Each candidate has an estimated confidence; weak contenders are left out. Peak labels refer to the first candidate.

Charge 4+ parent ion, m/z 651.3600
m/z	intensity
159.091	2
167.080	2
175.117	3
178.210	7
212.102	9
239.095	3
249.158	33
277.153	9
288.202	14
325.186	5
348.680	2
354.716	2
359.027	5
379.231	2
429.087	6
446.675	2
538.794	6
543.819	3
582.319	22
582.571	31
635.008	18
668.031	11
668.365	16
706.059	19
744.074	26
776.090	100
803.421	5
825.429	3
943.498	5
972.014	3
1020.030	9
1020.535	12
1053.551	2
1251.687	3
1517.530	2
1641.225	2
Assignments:
175.117	y1
212.102	int PN
249.158	a2
277.153	b2
288.202	y2
325.186	int IPN
538.794	y8++
582.319	y19++++
582.571	y19++++ M+1
635.008	y15+++
668.031	y16+++
668.365	y16+++ M+1
776.090	y19+++
825.429	y13++
943.498	y15-NH3++
Ranked matches: {"YIPNLVPRPFTLDRDFIQEIR": 0.90}
PTMs: none
Calculated mass: 2601.4067 Da
Error: +1.6 ppm
Bonds covered: 7 of 20
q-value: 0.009
From protein: Fatty acid synthase (MSMEI_4637, I7GCU8)
Protein positions: 1614-1634
Organism: Mycolicibacterium smegmatis
Residues whose order the peaks leave open: Y1-I2, P3-L5, P7-R8, P9-D13, R14-E19

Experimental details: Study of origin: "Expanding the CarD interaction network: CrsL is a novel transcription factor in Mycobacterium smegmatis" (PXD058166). Species sampled: Mycolicibacterium smegmatis. enzyme=trypsin. Run on Orbitrap Fusion Lumos, fragmented with HCD.